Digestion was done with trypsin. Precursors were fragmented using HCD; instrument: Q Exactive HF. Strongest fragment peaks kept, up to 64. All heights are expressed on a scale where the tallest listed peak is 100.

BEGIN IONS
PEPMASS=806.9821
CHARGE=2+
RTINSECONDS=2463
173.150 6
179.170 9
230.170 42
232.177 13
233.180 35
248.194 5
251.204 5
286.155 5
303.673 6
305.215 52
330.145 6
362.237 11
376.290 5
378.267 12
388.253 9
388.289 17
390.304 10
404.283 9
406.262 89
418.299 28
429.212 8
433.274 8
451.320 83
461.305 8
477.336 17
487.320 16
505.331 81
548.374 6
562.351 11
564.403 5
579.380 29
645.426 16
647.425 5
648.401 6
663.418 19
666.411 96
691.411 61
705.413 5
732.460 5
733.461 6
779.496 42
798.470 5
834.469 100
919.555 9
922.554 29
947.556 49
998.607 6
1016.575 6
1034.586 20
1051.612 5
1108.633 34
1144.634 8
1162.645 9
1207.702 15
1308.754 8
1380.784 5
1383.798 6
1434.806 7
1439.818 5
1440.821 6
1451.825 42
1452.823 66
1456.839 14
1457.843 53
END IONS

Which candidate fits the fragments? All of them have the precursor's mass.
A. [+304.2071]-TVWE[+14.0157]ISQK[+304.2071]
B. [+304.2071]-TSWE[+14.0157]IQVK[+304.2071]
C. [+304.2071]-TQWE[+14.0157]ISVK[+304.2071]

A = [+304.2071]-TVWE[+14.0157]ISQK[+304.2071]. Totals of matched b and y ions: 14 for A, 4 for B and 4 for C.

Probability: 0.90
Fragment matches: [(286.155, "internal VW"), (305.215, "cleaved tag"), (330.145, "internal WE[+14.0157]"), (378.267, "a1"), (406.262, "b1"), (429.212, "internal VWE[+14.0157]"), (451.320, "y1"), (477.336, "a2"), (487.320, "b2-18"), (505.331, "b2"), (562.351, "y2-17"), (579.380, "y2"), (648.401, "y3-18"), (663.418, "a3"), (666.411, "y3"), (691.411, "b3"), (779.496, "y4"), (798.470, "precursor-17(2+)"), (834.469, "b4"), (919.555, "a5"), (922.554, "y5"), (947.556, "b5"), (1016.575, "b6-18"), (1034.586, "b6"), (1108.633, "y6"), (1144.634, "b7-18"), (1162.645, "b7"), (1207.702, "y7")]